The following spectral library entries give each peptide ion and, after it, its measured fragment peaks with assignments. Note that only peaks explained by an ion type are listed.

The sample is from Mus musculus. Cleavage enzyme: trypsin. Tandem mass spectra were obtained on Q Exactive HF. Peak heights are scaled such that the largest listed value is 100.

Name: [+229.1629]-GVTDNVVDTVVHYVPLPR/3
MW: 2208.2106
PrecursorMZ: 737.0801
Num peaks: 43
110.0718 65 H immonium
136.0758 5 Y immonium
158.0927 5 y1-NH3
173.1291 4 int. VT-CO
175.1192 16 y1
183.1495 6 int. PL-CO
199.0715 4 int. TD-H2O
201.1237 4 int. VT
211.1448 5 int. PL
217.0827 5 int. TD
230.1705 40 tag ion
237.1351 12 int. VH
255.1455 40 y2-NH3
272.1720 14 y2
273.1350 10 int. HY-CO
287.1919 6 b1
301.1298 16 int. HY
358.2654 5 a2
386.2603 15 b2
400.1984 20 int. VHY
441.2536 6 y7++
465.2830 7 y4-NH3
482.3094 39 y4
487.3083 11 b3
499.2675 5 int. VVHY
581.3781 25 y5
602.3348 52 b4
688.3834 7 a5
716.3794 100 b5
744.4421 46 y6
787.4532 19 a6
815.4478 51 b6
881.5010 33 y7
914.5169 10 b7
980.5698 21 y8
1029.5431 23 b8
1079.6399 5 y9
1112.5809 11 b9-H2O
1130.5905 8 b9
1180.6846 5 y10
1295.7145 8 y11
1328.7228 5 b11
1394.7803 4 y12
Match confidence: 99%

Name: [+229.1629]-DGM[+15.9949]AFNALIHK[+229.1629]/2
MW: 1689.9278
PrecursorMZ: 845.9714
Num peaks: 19
110.0718 21 H immonium
120.0812 8 F immonium
230.1704 100 tag ion
317.2023 6 a1
345.1971 11 b1
376.2760 40 y1
402.2184 3 b2
485.2563 4 b3-CH4SO
513.3354 21 y2
556.2921 6 b4-CH4SO
626.4203 5 y3
703.3585 4 b5-CH4SO
739.5040 2 y4
810.5416 2 y5
813.9753 14 precursor-CH4SO++
817.4067 8 b6-CH4SO
888.4427 14 b7-CH4SO
1001.5284 12 b8-CH4SO
1114.6058 4 b9-CH4SO
Match confidence: 99%

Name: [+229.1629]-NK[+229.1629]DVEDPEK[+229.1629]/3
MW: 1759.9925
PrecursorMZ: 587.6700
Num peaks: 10
230.1704 100 tag ion
344.2138 4 b1
376.2760 43 y1
408.7531 33 b3++
505.3183 11 y2
522.8099 8 b5++
580.3225 29 b6++
602.3721 53 y3
816.5036 6 b3
1159.6405 4 b6
Match confidence: 90%